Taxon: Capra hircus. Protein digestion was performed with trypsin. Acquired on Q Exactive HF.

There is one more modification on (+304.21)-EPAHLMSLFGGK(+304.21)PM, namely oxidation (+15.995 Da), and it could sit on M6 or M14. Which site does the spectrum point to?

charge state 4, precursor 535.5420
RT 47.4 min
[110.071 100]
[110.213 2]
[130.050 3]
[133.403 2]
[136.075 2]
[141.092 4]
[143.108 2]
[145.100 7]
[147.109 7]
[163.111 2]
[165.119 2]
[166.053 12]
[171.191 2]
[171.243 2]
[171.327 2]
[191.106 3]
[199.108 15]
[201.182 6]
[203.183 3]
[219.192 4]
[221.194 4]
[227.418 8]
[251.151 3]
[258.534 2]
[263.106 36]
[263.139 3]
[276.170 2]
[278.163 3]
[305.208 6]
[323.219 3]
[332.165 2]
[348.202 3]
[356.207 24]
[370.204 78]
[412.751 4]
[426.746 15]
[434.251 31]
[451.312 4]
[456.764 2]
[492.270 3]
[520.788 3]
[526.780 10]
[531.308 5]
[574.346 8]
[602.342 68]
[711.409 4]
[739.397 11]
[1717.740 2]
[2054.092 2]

It is on M14, making the peptide (+304.21)-EPAHLMSLFGGK(+304.21)PM(+15.99). Fits M14, not M6: y1 at 166.053, y2 at 263.106 and b6++ at 492.270.

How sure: secure
Matched peaks:
| m/z | ion |
|---|---|
| 166.053 | y1 |
| 263.106 | y2 |
| 348.202 | y3++ |
| 434.251 | b1 |
| 531.308 | b2 |
| 602.342 | b3 |
| 739.397 | b4 |
| 370.204 | b4++ |
| 426.746 | b5++ |
| 492.270 | b6++ |
| 199.108 | y2-CH4SO |
| 526.780 | b7-H2O++ |
| 574.346 | a3 |
| 711.409 | a4 |
| 251.151 | internal HL |
| 332.165 | internal LMS |
| 110.071 | imm H |